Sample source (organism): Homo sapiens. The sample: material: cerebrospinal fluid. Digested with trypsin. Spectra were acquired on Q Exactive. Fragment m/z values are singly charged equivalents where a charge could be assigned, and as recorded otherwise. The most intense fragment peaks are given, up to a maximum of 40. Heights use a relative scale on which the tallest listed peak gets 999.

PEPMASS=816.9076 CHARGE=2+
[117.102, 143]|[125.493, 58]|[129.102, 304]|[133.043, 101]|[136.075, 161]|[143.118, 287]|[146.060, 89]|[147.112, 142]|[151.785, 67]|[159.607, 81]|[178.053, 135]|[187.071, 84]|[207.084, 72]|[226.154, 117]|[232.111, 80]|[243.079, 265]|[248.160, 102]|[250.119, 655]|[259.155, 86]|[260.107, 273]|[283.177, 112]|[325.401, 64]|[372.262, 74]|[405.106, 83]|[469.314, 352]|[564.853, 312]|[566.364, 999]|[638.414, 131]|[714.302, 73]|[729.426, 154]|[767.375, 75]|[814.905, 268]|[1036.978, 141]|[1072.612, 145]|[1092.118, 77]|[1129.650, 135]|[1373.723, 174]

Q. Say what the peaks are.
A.
566.36  y5
469.31  y4
129.10  y1-H2O
260.11  b2
1373.72  y12
136.08  Imm-Y
729.43  y6
1072.61  y9
147.11  y1
1129.65  y10
226.15  internal-PK
133.04  Imm-C(cam)
405.11  internal-C[+57.0215]ED
232.11  a2
767.38  y13²⁺
372.26  y3

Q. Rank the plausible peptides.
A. VC[+57.0215]EDGPVFYPPPKK [very high]

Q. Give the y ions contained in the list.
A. y1, y3, y4, y5, y6, y9, y10, y12 and y13.